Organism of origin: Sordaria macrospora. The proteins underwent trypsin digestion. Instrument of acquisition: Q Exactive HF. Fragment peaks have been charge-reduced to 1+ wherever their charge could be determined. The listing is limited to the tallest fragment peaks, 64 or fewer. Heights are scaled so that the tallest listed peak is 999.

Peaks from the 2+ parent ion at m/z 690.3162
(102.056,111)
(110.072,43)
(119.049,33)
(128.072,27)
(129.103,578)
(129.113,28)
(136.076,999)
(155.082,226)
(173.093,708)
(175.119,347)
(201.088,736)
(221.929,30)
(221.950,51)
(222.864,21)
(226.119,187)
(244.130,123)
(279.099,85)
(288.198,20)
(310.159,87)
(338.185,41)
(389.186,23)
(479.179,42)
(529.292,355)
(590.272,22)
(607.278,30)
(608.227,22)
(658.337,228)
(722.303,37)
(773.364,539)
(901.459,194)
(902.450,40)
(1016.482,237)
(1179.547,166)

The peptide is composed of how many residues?
9 amino acid residues.

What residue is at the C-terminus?
Arginine, symbol R.

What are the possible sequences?
AEYDKDEK(bio)R
Conf.: 90%

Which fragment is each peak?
{"imm E": 102.056, "imm R": 129.113, "imm Y": 136.076, "a2": 173.093, "y1": 175.119, "b2": 201.088, "int(DK)": 244.130, "int(YD)": 279.099, "b4": 479.179, "y2": 529.292, "y7++": 590.272, "b5": 607.278, "y3": 658.337, "b6": 722.303, "y4": 773.364, "y5": 901.459, "y6": 1016.482, "y7": 1179.547}

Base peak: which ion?
At m/z 136.076 the ion is imm Y, which denotes the immonium ion of tyrosine.